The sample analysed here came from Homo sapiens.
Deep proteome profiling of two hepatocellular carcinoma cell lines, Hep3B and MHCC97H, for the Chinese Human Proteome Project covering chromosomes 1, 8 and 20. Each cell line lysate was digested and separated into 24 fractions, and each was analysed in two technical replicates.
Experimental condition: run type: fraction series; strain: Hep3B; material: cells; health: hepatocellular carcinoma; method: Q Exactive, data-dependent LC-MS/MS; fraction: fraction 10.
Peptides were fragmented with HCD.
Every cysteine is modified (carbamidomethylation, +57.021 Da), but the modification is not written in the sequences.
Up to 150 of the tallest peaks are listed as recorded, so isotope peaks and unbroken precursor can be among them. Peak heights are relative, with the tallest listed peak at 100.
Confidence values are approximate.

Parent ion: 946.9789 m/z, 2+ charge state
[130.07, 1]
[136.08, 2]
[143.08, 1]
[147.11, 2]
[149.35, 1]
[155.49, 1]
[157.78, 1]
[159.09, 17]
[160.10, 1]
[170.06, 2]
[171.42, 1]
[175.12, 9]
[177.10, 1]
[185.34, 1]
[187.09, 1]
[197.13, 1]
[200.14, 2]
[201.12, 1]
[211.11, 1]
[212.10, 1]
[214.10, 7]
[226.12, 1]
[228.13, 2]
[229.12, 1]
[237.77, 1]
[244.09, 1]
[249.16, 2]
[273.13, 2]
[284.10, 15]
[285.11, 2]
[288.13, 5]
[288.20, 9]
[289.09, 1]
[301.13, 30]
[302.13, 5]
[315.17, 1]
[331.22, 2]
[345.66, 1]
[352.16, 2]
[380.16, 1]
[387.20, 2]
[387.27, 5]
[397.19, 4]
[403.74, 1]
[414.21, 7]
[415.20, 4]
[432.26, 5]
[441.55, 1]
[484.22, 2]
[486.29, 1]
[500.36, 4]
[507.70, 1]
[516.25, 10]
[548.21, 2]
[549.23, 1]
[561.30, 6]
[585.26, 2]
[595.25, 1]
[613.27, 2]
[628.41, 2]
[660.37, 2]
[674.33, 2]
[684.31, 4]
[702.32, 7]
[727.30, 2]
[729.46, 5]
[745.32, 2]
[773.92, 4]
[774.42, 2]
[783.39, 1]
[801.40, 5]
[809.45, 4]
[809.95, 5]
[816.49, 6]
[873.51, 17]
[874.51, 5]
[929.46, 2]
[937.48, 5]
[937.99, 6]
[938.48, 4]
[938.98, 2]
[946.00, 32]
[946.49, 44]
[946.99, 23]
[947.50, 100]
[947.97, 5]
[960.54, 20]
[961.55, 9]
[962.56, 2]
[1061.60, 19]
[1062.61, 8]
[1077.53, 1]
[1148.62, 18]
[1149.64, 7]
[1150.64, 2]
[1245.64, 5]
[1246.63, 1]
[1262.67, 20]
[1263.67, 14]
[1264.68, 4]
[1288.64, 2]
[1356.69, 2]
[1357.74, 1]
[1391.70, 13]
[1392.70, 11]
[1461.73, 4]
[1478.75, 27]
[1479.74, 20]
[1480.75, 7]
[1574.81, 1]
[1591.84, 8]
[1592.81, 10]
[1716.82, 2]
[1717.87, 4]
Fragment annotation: 175.12 y1 +R; 288.20 y2 +L; 387.27 y3 +V; 500.36 y4 +L; 628.41 y5 +Q; 729.46 y6 +T; 816.49 y7 +S; 873.51 y8 +G; 960.54 y9 +S; 1061.60 y10 +T; 1148.62 y11 +S; 1262.67 y12 +N; 1391.70 y13 +E; 1478.75 y14 +S; 1591.84 y15 +L; 301.13 b2 +WN; 414.21 b3 +L; 1245.64 y12-NH3; 1461.73 y14-NH3; 1574.81 y15-NH3; 284.10 b2-NH3; 397.19 b3-NH3; 484.22 b4-NH3; 613.27 b5-NH3; 727.30 b6-NH3; 273.13 a2; 937.48 prec-H2O^2; 200.14 internal-NL-CO; 201.12 internal-LS; 228.13 internal-NL; 244.09 internal-EN; 315.17 internal-NLS; 159.09 imm(W); 160.10 imm(W)+i; 285.11 b2-NH3+i; 302.13 b2+i; 874.51 y8+i; 937.99 prec-H2O^2+i; 961.55 y9+i; 962.56 y9+2i; 1062.61 y10+i; 1149.64 y11+i; 1150.64 y11+2i; 1246.63 y12-NH3+i; 1263.67 y12+i; 1264.68 y12+2i; 1392.70 y13+i; 1479.74 y14+i; 1480.75 y14+2i
Putative peptide: WNLSENSTSGSTQLVLR isolated at M+1 (90%)
Modified residues: none; Monoisotopic mass: 1890.9436 Da; Share of listed intensity explained: 52%; Cleavages seen: 15 of 16; From protein: F-box-like/WD repeat-containing protein TBL1XR1 (TBL1XR1, Q9BZK7); Species: Homo sapiens; Observed mass: 1891.943 Da (M+1 peak)